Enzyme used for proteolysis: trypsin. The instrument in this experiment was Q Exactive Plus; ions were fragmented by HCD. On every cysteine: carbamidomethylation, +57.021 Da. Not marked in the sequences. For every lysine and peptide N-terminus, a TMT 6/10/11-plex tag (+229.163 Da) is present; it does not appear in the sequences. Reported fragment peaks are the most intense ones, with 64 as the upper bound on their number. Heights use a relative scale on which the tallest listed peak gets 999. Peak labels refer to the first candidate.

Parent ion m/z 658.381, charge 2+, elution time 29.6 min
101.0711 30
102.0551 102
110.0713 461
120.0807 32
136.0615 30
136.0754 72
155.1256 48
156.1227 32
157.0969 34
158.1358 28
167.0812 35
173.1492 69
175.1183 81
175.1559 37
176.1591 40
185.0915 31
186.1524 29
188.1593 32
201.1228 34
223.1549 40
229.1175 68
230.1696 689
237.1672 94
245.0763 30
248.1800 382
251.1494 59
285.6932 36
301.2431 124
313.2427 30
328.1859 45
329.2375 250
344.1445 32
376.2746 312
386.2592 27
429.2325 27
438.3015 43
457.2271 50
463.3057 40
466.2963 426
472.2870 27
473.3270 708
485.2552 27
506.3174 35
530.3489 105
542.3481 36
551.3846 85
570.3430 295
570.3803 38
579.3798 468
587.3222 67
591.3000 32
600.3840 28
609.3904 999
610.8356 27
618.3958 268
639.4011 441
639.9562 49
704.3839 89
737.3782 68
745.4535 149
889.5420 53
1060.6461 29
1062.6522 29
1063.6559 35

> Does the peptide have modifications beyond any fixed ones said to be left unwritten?
Yes. Modification list: phosphorylation on S5.

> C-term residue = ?
Lysine, symbol K.

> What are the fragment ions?
376.27 = y1; 473.33 = y2; 737.38 = y4; 329.24 = b1; 466.30 = b2; 579.38 = b3; 542.35 = y3-H3PO4; 639.40 = y4-H3PO4; 889.54 = y6-H3PO4; 485.26 = y6-H2O 2+; 745.45 = b5-H3PO4; 301.24 = a1; 438.30 = a2; 551.38 = a3; 609.39 = precursor-H3PO4 2+; 223.15 = int. HI-CO; 251.15 = int. HI; 110.07 = immonium H; 230.17 = tag ion

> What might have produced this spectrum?
VHIPS[Phospho]PK
P(correct): 99%

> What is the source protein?
Coiled-coil domain-containing protein 9 isoform X1 (ccdc9, A0AC58HAW8), residues 523 to 529.

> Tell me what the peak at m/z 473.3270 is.
m/z 473.3270 is due to y2, that is, the last 2 residues (PK), charge 1+.

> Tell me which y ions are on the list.
y1, y2 and y4.